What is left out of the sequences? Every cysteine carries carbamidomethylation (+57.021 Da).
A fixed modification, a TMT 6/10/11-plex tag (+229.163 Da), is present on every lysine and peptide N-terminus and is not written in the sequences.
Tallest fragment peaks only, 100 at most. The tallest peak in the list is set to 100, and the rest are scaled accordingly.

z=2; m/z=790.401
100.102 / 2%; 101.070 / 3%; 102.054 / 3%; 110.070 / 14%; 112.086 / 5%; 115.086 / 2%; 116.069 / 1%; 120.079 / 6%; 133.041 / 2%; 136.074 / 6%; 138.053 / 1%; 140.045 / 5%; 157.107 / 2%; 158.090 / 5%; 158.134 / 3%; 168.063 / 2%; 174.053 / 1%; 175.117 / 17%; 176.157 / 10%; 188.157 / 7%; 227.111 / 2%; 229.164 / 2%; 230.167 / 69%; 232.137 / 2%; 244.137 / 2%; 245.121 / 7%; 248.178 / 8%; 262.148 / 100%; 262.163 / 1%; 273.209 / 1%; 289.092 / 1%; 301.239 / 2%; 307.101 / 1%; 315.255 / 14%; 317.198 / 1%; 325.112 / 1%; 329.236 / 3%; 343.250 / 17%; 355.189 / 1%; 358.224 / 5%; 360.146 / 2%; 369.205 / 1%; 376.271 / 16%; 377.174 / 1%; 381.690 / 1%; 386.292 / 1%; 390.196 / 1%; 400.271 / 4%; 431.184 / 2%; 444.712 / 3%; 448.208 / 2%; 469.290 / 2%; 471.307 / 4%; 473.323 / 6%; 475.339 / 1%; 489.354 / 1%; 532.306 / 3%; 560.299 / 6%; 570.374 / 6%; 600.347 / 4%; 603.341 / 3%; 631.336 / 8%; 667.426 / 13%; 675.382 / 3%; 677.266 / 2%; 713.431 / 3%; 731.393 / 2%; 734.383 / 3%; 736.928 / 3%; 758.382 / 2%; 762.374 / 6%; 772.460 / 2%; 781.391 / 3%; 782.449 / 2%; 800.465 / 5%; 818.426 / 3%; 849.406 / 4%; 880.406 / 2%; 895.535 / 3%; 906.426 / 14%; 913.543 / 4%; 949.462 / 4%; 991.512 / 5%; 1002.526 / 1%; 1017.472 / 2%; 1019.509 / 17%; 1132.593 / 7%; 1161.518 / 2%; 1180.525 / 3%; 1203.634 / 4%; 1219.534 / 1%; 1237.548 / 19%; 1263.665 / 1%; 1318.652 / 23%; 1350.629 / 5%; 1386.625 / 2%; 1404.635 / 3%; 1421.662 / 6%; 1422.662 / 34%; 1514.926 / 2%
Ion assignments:
- 262.148: y2
- 230.167: cleaved tag
- 1318.652: b11
- 1237.548: y12
- 175.117: y1
- 343.250: b1
- 1019.509: b8
- 906.426: b7
- 315.255: a1
- 631.336: b4
- 1132.593: b9
- 245.121: y2-NH3
- 762.374: b5
- 560.299: b3
- 158.090: y1-NH3
- 991.512: a8
- 112.086: immonium R-NH3
- 400.271: b2
- 1203.634: b10
- 849.406: b6
- 949.462: y9
- 532.306: a3
- 781.391: p-H2O^2
- 818.426: y8
- 603.341: a4
- 1180.525: y11
- 734.383: a5
- 360.146: y3-NH3
- 244.137: y2-H2O
- 448.208: y4
- 133.041: immonium C(cam)
- 157.107: y1-H2O
- 431.184: y4-NH3
- 731.393: y7
- 377.174: y3
- 289.092: int(GCA)
- 1219.534: y12-H2O
Sequence: IGCAMSGLIADSR
Confidence: 0.99
Not ruled out: none found
Formula: C62[13C]4H115N18[15N]O21S2
Monoisotopic mass: 1578.8061 Da
Intensity explained: 61%
Species: Nematostella vectensis
Peptide ends: one end was not made by the enzyme

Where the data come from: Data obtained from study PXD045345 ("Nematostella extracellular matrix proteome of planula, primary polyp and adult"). Organism of origin: Nematostella vectensis. Conditions of this sample: material: decellularized mesoglea (extracellular matrix). Proteolysis was carried out with trypsin. Spectrometer: Q Exactive.